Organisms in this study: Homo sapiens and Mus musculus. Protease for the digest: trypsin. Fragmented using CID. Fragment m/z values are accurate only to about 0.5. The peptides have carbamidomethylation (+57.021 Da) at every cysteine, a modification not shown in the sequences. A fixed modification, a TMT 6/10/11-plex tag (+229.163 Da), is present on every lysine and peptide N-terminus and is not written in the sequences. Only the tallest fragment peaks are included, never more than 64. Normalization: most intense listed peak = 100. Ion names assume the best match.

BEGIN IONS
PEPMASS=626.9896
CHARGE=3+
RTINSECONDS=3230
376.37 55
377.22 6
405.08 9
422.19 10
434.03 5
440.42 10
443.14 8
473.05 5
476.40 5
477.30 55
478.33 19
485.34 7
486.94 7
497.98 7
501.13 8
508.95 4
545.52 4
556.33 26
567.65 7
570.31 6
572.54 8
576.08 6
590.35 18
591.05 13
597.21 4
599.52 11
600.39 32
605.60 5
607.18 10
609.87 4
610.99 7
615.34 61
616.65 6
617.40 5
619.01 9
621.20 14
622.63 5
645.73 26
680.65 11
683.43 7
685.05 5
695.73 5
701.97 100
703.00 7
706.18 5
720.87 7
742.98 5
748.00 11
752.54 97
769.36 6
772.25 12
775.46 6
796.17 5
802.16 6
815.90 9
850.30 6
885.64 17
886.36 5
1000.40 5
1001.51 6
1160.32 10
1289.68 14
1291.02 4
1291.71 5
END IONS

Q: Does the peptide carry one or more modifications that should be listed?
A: None to report.

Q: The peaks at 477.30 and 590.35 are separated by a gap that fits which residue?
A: The two peaks differ by 113.05; this matches leucine or isoleucine (L/I), residue mass 113.08.

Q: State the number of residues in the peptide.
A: The peptide is 11 residues long.

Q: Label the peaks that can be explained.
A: y1 at 376.37, y1 iso1 at 377.22, y5²⁺ at 440.42, b5²⁺ at 443.14, y2 at 477.30, y2 iso1 at 478.33, y6²⁺ at 497.98, y3 at 590.35, prec-H2O³⁺ at 621.20, b8²⁺ at 645.73, b9²⁺ at 701.97, b10²⁺ at 752.54, b4 at 772.25, b5 at 885.64, b6 at 1000.40, b7 at 1160.32, b8 at 1289.68

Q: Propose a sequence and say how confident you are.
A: YESYLDCELTK
How sure: 99%

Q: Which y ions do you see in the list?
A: y1, y2, y3, y5 and y6.

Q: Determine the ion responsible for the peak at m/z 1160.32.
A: The ion observed at m/z 1160.32 is b7. It represents the first 7 residues (YESYLDC), charge 1+.

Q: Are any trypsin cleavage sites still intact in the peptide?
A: Zero.

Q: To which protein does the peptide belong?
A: Phosphatidylinositol 4,5-bisphosphate 3-kinase catalytic subunit delta isoform (PIK3CD, O00329, Homo sapiens), residues 621 to 631; it is shared, with other genes numbering 2.